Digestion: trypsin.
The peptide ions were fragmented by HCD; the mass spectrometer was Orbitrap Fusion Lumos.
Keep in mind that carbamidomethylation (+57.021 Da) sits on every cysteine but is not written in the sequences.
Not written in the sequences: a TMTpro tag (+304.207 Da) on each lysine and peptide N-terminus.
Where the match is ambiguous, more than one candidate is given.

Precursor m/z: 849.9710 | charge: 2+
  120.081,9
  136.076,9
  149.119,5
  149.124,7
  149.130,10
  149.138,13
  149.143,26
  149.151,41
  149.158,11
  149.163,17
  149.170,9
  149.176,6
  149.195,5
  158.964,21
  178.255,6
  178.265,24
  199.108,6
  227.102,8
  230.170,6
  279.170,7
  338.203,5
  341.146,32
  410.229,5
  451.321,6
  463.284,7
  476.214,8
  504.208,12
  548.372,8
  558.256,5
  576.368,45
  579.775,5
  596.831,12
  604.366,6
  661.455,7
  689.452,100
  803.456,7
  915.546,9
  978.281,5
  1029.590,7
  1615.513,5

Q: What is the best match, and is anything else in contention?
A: TGLIPENYVEFL (prob. 99%)

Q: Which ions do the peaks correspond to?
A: {"imm F": 120.081, "imm Y": 136.076, "y(2)": 279.170, "int PEN": 341.146, "b(2)": 463.284, "int PENY": 504.208, "a(3)": 548.372, "b(3)": 576.368, "a(4)": 661.455, "b(4)": 689.452, "b(6)": 915.546, "b(7)": 1029.590}